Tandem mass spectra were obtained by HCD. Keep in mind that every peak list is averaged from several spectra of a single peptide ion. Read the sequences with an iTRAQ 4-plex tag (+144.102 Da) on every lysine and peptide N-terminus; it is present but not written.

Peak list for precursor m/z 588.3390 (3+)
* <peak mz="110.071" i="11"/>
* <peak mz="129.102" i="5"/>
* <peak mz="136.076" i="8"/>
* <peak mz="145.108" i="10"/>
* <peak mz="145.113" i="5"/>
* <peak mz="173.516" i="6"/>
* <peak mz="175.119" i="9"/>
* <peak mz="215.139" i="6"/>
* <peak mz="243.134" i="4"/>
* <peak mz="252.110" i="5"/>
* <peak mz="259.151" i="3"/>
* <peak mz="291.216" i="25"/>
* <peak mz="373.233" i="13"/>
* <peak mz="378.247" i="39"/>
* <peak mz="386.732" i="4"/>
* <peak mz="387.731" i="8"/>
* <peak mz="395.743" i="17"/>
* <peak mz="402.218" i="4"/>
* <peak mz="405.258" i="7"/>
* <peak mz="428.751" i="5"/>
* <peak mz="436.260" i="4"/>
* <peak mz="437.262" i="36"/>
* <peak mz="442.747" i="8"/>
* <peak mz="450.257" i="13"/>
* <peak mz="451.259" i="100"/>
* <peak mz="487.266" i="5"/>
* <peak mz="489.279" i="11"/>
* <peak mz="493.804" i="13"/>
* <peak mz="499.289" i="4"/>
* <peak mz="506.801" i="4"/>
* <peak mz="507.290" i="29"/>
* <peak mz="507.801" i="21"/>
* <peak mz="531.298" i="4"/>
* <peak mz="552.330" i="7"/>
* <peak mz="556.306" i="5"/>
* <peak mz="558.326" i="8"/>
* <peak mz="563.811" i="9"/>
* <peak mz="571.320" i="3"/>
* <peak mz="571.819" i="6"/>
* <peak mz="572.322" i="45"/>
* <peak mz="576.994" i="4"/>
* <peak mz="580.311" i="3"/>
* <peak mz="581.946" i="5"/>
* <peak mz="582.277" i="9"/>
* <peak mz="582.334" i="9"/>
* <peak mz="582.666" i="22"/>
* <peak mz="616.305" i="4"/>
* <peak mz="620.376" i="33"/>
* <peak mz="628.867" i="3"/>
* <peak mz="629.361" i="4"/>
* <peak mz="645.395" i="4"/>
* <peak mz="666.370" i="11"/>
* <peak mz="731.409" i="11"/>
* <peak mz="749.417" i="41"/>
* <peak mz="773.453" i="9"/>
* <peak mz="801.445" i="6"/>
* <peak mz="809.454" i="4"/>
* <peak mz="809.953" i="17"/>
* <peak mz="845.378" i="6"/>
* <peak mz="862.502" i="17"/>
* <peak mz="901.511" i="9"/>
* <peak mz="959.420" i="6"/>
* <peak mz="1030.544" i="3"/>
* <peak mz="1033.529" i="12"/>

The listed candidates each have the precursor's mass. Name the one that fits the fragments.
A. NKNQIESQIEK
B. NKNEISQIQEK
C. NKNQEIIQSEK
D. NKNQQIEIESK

Option D, NKNQQIEIESK.

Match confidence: 99%
Peak annotations: y1 = 291.22; y2 = 378.25; y3 = 507.29; y4 = 620.38; y5 = 749.42; y6 = 862.50; b1 = 259.15; b3 = 645.40; b4 = 773.45; b5 = 901.51; b5^2+ = 451.26; b6^2+ = 507.80; b7^2+ = 572.32; b8^2+ = 628.87; y3-H2O = 489.28; y5-H2O = 731.41; y7-NH3^2+ = 487.27; b5-NH3^2+ = 442.75; b6-NH3^2+ = 499.29; b7-NH3^2+ = 563.81; precursor-H2O^3+ = 582.33; precursor-NH3^3+ = 582.67; IE-CO internal = 215.14; IE internal = 243.13; intact tag = 145.11; b8^2+ isotope = 629.36